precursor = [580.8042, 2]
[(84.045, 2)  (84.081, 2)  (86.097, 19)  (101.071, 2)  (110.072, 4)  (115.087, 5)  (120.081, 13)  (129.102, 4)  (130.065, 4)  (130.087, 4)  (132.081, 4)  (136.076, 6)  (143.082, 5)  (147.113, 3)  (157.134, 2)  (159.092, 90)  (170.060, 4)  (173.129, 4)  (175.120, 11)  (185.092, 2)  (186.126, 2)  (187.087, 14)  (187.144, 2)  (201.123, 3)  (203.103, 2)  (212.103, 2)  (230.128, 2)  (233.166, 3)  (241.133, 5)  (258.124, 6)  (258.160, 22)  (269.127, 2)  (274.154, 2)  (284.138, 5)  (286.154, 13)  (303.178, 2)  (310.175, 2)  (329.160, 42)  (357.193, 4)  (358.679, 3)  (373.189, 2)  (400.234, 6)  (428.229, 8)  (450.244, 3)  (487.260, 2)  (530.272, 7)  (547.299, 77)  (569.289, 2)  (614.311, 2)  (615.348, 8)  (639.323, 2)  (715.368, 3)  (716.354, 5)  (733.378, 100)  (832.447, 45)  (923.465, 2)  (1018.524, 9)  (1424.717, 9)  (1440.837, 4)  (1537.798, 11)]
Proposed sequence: AAWVWPFQR (0.99)
Modified residues: none; Elemental formula: C58H77N15O11; Calculated monoisotopic mass: 1159.5927 Da; Explained intensity: 75%; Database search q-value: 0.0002; From protein: Band 7 domain-containing protein (SMACR_07504, A0A8S8ZGI3); Location: 28-36; Protein's organism: Sordaria macrospora; Neutral mass: 1159.594 Da; Order not fixed by the main ion series: none
Fragment ions:
[(84.045, 2) [Q-NH3 immonium]  (84.081, 2) [unknown]  (86.097, 19) [unknown]  (101.071, 2) [Q immonium]  (110.072, 4) [unknown]  (115.087, 5) [a2+]  (120.081, 13) [F immonium]  (129.102, 4) [unknown]  (130.065, 4) [unknown]  (130.087, 4) [unknown]  (132.081, 4) [unknown]  (136.076, 6) [unknown]  (143.082, 5) [b2+]  (147.113, 3) [unknown]  (157.134, 2) [unknown]  (159.092, 90) [W immonium]  (170.060, 4) [unknown]  (173.129, 4) [unknown]  (175.120, 11) [y1+]  (185.092, 2) [unknown]  (186.126, 2) [unknown]  (187.087, 14) [unknown]  (187.144, 2) [unknown]  (201.123, 3) [unknown]  (203.103, 2) [unknown]  (212.103, 2) [unknown]  (230.128, 2) [int AW-CO]  (233.166, 3) [unknown]  (241.133, 5) [unknown]  (258.124, 6) [int AW]  (258.160, 22) [unknown]  (269.127, 2) [unknown]  (274.154, 2) [y4++]  (284.138, 5) [int WP]  (286.154, 13) [y2-NH3+]  (303.178, 2) [y2+]  (310.175, 2) [unknown]  (329.160, 42) [b3+]  (357.193, 4) [int AWV]  (358.679, 3) [y5-NH3++]  (373.189, 2) [int PFQ]  (400.234, 6) [a4+]  (428.229, 8) [b4+]  (450.244, 3) [y3+]  (487.260, 2) [unknown]  (530.272, 7) [y4-NH3+]  (547.299, 77) [y4+]  (569.289, 2) [int WVWP]  (614.311, 2) [b5+]  (615.348, 8) [unknown]  (639.323, 2) [unknown]  (715.368, 3) [unknown]  (716.354, 5) [y5-NH3+]  (733.378, 100) [y5+]  (832.447, 45) [y6+]  (923.465, 2) [unknown]  (1018.524, 9) [y7+]  (1424.717, 9) [unknown]  (1440.837, 4) [unknown]  (1537.798, 11) [unknown]]

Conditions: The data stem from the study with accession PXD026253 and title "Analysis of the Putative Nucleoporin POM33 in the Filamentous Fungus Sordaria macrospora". Sample species: Sordaria macrospora. Sample details: material: mycelium; medium: biomalt maize medium (BMM), liquid; time: 3 days growth; extract: anti-TagRFP-T pulldown, in-gel tryptic digest. Cleavage enzyme: trypsin. The peptides were measured on Q Exactive HF. Fragment m/z values are singly charged equivalents where a charge could be assigned, and as recorded otherwise.